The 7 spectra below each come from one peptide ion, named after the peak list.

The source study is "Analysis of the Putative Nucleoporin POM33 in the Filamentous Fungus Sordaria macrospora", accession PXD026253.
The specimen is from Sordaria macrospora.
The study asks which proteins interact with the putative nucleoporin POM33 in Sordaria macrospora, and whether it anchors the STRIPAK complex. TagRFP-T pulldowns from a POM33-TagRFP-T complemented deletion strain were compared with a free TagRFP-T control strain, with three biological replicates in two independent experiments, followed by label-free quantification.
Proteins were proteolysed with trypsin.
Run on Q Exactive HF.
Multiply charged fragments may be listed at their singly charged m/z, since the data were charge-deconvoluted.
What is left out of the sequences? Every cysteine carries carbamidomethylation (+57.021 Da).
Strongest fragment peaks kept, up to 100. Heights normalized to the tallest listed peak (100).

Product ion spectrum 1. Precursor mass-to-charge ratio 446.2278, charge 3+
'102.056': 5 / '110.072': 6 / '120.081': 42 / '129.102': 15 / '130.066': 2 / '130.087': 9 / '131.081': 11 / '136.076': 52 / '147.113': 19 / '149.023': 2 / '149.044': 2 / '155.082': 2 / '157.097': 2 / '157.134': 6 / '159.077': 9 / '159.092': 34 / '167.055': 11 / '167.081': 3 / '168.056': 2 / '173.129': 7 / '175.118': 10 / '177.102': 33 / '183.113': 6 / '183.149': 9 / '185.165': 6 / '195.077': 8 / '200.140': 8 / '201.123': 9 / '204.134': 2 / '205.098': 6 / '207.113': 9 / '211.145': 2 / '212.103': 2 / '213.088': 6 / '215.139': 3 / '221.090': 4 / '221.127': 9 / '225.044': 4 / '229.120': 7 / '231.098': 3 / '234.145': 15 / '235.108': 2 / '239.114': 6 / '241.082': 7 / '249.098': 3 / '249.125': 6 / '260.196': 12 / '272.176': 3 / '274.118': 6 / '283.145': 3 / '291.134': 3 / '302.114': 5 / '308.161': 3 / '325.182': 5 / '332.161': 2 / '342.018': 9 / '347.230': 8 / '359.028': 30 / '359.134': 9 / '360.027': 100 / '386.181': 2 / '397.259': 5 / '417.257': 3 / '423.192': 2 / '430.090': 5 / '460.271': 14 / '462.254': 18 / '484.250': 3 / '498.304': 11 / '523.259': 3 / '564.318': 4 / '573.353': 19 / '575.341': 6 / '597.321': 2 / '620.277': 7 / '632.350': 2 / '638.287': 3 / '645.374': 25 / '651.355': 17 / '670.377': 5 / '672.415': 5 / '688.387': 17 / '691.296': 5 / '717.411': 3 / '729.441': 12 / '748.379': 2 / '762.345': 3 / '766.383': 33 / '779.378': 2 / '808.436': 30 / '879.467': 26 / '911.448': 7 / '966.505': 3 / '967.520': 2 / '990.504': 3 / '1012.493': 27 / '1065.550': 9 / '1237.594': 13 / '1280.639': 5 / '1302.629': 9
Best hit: VGDWLDSFNRK
Probability: 0.99
Mods: none
Cleavages seen: 8 of 10
Protein match: Uncharacterized protein (SMACR_06833, A0A8S8ZMR1)
Taxon: Sordaria macrospora
Interpreted peaks: y1 (147.113) | y3 (417.257) | y5 (651.355) | y6 (766.383) | y7 (879.467) | y8 (1065.550) | y10 (1237.594) | b2 (157.097) | y1-NH3 (130.087) | y6-H2O (748.379) | a2 (129.102) | internal GDW (359.134) | imm. F (120.081) | imm. W (159.092)

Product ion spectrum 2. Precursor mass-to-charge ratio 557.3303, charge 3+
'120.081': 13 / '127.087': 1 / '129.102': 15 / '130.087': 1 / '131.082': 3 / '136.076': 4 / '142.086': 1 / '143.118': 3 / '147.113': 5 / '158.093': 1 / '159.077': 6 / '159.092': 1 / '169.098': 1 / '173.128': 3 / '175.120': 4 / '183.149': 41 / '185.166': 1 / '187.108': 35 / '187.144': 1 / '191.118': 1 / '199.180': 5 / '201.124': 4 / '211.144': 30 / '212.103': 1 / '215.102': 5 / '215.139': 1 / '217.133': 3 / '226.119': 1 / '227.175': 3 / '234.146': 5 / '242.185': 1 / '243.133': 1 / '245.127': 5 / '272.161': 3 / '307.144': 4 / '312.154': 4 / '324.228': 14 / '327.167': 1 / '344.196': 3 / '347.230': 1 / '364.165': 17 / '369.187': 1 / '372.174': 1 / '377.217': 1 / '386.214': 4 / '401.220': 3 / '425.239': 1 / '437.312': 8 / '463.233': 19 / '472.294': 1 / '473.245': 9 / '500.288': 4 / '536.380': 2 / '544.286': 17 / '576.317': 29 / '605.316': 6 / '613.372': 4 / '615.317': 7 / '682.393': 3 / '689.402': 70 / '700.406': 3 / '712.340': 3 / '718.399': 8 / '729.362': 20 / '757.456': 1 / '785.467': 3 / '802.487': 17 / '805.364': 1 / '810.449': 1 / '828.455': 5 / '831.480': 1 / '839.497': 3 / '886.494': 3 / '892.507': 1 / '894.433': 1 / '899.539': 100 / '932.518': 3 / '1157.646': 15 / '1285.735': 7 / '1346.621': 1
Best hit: TGLIKPQTLIEELSK
Probability: 0.90
Mods: none
Cleavages seen: 11 of 14
Protein match: Acetolactate synthase (SMACR_01814, A0A8S9A3I5)
Taxon: Sordaria macrospora
Interpreted peaks: y1 (147.113) | y2 (234.146) | y3 (347.230) | y5 (605.316) | y6 (718.399) | y7 (831.480) | y8 (932.518) | y10 (1157.646) | y11 (1285.735) | b2 (159.077) | b3 (272.161) | b8 (839.497) | y1-H2O (129.102) | y1-NH3 (130.087) | a2 (131.082)

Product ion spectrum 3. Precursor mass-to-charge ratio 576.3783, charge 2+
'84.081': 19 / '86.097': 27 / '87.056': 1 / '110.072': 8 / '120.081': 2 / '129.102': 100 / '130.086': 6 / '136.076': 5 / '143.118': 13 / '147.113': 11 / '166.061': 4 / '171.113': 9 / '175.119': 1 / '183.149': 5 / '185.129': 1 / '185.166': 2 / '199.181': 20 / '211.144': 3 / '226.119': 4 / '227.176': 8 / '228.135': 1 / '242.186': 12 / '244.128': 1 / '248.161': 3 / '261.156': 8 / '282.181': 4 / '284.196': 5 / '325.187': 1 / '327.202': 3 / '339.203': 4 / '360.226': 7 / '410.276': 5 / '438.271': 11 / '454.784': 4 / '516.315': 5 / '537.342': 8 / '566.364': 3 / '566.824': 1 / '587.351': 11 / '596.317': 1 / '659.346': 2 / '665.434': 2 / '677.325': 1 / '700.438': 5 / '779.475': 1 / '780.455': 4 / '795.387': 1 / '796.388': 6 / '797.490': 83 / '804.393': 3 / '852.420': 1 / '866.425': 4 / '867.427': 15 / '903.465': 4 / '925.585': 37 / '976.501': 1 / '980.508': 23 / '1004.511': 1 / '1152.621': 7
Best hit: ILKPIAGVVNK
Probability: 0.99
Mods: none
Cleavages seen: 8 of 10
Protein match: NmrA-like domain-containing protein (SMACR_03511, A0A8S8ZJ96)
Taxon: Sordaria macrospora
Interpreted peaks: y1 (147.113) | y2 (261.156) | y3 (360.226) | y5 (516.315) | y6 (587.351) | y7 (700.438) | y8 (797.490) | y9 (925.585) | b2 (227.176) | y1-H2O (129.102) | y1-NH3 (130.086) | y2-NH3 (244.128) | y9-NH3^2+ (454.784) | a2 (199.181) | internal PI-CO (183.149) | internal IA (185.129) | internal PI (211.144) | internal AGV (228.135) | internal LK (242.186) | internal PIA (282.181) | internal AGVV (327.202) | internal PIAG (339.203) | internal KPIA (410.276) | internal PIAGV (438.271) | internal PIAGVV (537.342) | imm. K-NH3 (84.081) | imm. L/I (86.097) | imm. N (87.056)

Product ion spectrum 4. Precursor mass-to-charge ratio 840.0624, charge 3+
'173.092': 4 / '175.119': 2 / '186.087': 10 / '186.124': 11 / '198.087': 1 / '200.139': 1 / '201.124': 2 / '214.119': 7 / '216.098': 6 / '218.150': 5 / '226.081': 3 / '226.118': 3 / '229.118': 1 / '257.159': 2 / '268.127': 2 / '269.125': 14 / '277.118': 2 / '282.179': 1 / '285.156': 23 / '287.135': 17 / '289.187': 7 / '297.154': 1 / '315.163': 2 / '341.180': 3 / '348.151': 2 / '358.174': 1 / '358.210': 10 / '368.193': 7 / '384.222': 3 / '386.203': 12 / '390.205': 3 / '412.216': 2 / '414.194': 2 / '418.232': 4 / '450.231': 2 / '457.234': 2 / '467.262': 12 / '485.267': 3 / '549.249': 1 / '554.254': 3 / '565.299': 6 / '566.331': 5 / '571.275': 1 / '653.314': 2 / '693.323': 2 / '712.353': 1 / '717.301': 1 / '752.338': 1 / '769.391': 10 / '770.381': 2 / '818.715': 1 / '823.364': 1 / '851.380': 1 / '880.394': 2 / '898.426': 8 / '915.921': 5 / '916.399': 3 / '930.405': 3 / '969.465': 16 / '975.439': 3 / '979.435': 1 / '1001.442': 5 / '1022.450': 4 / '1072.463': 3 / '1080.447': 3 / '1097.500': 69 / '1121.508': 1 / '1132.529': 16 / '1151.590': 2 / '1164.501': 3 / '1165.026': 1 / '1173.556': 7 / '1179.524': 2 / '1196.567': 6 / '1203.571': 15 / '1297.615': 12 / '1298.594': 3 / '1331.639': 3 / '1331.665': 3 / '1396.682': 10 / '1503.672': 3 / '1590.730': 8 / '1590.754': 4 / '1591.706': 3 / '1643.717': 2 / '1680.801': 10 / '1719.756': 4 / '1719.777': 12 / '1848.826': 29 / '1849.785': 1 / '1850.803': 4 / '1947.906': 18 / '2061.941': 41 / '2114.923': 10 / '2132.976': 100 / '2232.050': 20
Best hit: ATNVANVEESGDKAYAEGFFEAAK
Probability: 0.99
Mods: none
Cleavages seen: 18 of 23
Protein match: Clathrin heavy chain (SMACR_05963, A0A8S8ZQY1)
Taxon: Sordaria macrospora
Interpreted peaks: y2 (218.150) | y3 (289.187) | y4 (418.232) | y5 (565.299) | y7 (769.391) | y8 (898.426) | y9 (969.465) | y10 (1132.529) | y11 (1203.571) | y12 (1331.665) | y15 (1590.754) | y16 (1719.777) | y17 (1848.826) | y18 (1947.906) | y19 (2061.941) | y20 (2132.976) | y21 (2232.050) | y22^2+ (1173.556) | b2 (173.092) | b3 (287.135) | b4 (386.203) | b5 (457.234) | b6 (571.275) | y2-H2O (200.139) | y2-NH3 (201.124) | y16-H2O^2+ (851.380) | y17-H2O^2+ (915.921) | y17-NH3^2+ (916.399) | y22-NH3^2+ (1165.026) | b3-H2O (269.125) | b4-H2O (368.193) | b6-NH3 (554.254) | b13-H2O (1297.615) | b13-NH3 (1298.594) | a4 (358.210) | internal AN (186.087) | internal NV-CO (186.124) | internal TN-H2O (198.087) | internal NV (214.119) | internal TN (216.098) | internal VE (229.118) | internal FE (277.118) | internal NVA (285.156) | internal VANV (384.222)

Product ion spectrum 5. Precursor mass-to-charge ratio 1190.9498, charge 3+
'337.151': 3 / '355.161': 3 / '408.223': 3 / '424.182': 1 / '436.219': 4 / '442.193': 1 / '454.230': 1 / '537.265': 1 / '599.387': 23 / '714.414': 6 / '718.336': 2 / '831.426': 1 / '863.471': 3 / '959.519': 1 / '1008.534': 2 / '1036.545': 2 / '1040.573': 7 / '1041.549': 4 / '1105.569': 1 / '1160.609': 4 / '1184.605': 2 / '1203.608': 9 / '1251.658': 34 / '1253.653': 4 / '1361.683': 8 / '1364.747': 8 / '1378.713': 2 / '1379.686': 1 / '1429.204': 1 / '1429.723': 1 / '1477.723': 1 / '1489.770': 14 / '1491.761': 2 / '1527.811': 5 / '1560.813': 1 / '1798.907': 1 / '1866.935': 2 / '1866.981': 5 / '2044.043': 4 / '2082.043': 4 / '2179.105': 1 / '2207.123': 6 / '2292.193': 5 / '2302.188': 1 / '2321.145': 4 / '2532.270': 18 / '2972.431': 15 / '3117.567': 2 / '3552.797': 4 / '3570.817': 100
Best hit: [-17.0265]-QVGSVPVGRPQDSAKPGEGTIYLPDPIDDPTLIR
Probability: 0.90
Mods: cyclisation to pyroglutamate on the N-terminus
Cleavages seen: 12 of 33
Protein match: Phospholipid/glycerol acyltransferase domain-containing protein (SMACR_07913, A0A8S8ZN72)
Taxon: Sordaria macrospora
Interpreted peaks: y5 (599.387) | y6 (714.414) | y11 (1251.658) | y12 (1364.747) | y13 (1527.811) | y19 (2082.043) | y19^2+ (1041.549) | y20^2+ (1105.569) | y22^2+ (1184.605) | y29 (3117.567) | b4 (355.161) | b5 (454.230) | b9 (863.471) | b12 (1203.608) | b14 (1361.683) | b15 (1489.770) | b21 (2044.043) | b22 (2207.123) | b23^2+ (1160.609) | b25 (2532.270) | b28^2+ (1429.204) | b29 (2972.431) | b4-H2O (337.151) | b5-H2O (436.219) | b23-H2O (2302.188) | b29-H2O^2+ (1477.723) | a22 (2179.105) | precursor (3570.817) | internal PGEGT (442.193)

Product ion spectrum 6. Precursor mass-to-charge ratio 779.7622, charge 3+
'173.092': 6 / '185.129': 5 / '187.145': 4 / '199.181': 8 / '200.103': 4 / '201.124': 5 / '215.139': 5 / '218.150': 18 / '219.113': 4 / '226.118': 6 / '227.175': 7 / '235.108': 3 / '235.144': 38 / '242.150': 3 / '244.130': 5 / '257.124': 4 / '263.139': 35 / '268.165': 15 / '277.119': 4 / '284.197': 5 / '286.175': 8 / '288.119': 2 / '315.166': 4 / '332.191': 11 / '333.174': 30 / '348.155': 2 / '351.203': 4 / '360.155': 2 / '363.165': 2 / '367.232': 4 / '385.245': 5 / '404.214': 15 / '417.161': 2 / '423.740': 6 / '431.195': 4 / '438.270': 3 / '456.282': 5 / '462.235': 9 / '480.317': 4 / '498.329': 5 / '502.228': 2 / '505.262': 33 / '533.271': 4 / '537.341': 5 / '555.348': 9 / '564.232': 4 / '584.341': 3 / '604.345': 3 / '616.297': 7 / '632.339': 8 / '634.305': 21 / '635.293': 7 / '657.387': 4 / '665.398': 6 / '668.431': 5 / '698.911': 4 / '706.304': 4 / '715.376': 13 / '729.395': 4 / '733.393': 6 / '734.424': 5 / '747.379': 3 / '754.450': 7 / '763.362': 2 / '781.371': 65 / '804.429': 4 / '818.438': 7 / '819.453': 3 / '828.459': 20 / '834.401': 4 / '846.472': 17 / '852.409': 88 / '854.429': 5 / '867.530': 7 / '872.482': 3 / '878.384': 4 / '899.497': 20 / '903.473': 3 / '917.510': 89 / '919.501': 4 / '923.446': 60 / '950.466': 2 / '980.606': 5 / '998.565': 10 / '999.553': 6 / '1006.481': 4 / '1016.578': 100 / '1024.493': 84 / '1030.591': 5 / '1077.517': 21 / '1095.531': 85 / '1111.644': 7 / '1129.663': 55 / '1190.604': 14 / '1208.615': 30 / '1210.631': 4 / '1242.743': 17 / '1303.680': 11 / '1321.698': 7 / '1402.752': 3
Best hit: VYAQGLTLAVLIATAAFETADAK
Probability: 0.99
Mods: none
Cleavages seen: 18 of 22
Protein match: HIG1 domain-containing protein (SMACR_05739, A0A8S8ZJX9)
Taxon: Sordaria macrospora
Interpreted peaks: y2 (218.150) | y3 (333.174) | y4 (404.214) | y5 (505.262) | y6 (634.305) | y7 (781.371) | y8 (852.409) | y9 (923.446) | y10 (1024.493) | y11 (1095.531) | y12 (1208.615) | y13 (1321.698) | b2 (263.139) | b4 (462.235) | b6 (632.339) | b7 (733.393) | b8 (846.472) | b9 (917.510) | b10 (1016.578) | b11 (1129.663) | b12 (1242.743) | y2-NH3 (201.124) | y3-H2O (315.166) | y5-H2O^2+ (244.130) | y6-H2O (616.297) | y7-H2O (763.362) | y8-H2O (834.401) | y10-H2O (1006.481) | y11-H2O (1077.517) | y12-H2O (1190.604) | y13-H2O (1303.680) | y14-H2O (1402.752) | b5-NH3 (502.228) | b7-H2O (715.376) | b8-H2O (828.459) | b9-H2O (899.497) | b10-H2O (998.565) | b10-NH3 (999.553) | b11-H2O (1111.644) | a2 (235.144) | a6 (604.345) | internal AT (173.092) | internal LA (185.129) | internal LT-CO (187.145) | internal LI-CO (199.181) | internal AQ (200.103) | internal LT (215.139) | internal AF (219.113) | internal LI (227.175) | internal YA (235.108) | internal AQG (257.124) | internal TLA-H2O (268.165) | internal FE (277.119) | internal LAV (284.197) | internal TLA (286.175) | internal TAD (288.119) | internal AFE (348.155) | internal YAQ (363.165) | internal GLTL (385.245) | internal ETAD (417.161)

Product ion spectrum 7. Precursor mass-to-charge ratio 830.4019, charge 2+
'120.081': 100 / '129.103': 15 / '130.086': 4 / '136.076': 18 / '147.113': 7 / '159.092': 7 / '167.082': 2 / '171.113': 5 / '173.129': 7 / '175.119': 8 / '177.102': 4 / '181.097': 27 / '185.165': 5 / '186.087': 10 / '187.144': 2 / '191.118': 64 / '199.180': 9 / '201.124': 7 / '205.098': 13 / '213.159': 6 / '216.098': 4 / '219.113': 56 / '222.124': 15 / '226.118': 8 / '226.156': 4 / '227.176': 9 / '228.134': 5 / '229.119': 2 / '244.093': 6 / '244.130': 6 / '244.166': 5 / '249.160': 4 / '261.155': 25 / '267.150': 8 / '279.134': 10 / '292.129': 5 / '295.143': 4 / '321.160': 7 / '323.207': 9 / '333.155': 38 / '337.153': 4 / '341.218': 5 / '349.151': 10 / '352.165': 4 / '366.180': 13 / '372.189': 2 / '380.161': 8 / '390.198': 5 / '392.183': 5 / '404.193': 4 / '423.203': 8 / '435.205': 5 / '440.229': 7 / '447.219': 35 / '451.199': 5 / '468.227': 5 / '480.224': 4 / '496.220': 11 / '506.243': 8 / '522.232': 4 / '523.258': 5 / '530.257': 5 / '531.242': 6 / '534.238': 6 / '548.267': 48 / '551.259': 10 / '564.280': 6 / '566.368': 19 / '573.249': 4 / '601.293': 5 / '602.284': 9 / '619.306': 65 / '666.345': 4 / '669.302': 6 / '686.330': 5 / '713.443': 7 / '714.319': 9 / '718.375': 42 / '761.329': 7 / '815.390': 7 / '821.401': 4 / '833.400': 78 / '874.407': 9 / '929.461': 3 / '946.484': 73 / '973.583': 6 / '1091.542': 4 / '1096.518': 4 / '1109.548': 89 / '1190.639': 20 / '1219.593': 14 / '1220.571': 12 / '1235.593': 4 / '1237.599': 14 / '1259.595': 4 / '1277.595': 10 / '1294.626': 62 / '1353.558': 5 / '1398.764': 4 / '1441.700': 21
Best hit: AFFGQYIDVATGENK
Probability: 0.99
Mods: none
Cleavages seen: 13 of 14
Protein match: Peptide hydrolase (SMACR_04453, A0A8S9A121)
Taxon: Sordaria macrospora
Interpreted peaks: y1 (147.113) | y2 (261.155) | y3 (390.198) | y4 (447.219) | y5 (548.267) | y6 (619.306) | y7 (718.375) | y8 (833.400) | y9 (946.484) | y10 (1109.548) | y11 (1237.599) | y12 (1294.626) | y13 (1441.700) | b2 (219.113) | b3 (366.180) | b4 (423.203) | b5 (551.259) | b6 (714.319) | y1-H2O (129.103) | y1-NH3 (130.086) | y2-NH3 (244.130) | y3-H2O (372.189) | y5-H2O (530.257) | y5-NH3 (531.242) | y6-H2O (601.293) | y6-NH3 (602.284) | y8-H2O (815.390) | y9-NH3 (929.461) | y10-H2O (1091.542) | y11-H2O (1219.593) | y11-NH3 (1220.571) | y12-NH3 (1277.595) | b5-NH3 (534.238) | a2 (191.118) | a6 (686.330) | precursor-H2O^2+ (821.401) | internal VA (171.113) | internal FG-CO (177.102) | internal GQ (186.087) | internal ID-CO (201.124) | internal FG (205.098) | internal EN-CO (216.098) | internal ID (229.119) | internal EN (244.093) | internal FF-CO (267.150) | internal QY (292.129) | internal FF (295.143) | internal FGQ (333.155) | internal GQY (349.151) | internal FFG (352.165) | internal YID (392.183) | internal FFGQ (480.224) | internal FGQY (496.220) | imm. F (120.081) | imm. Y (136.076)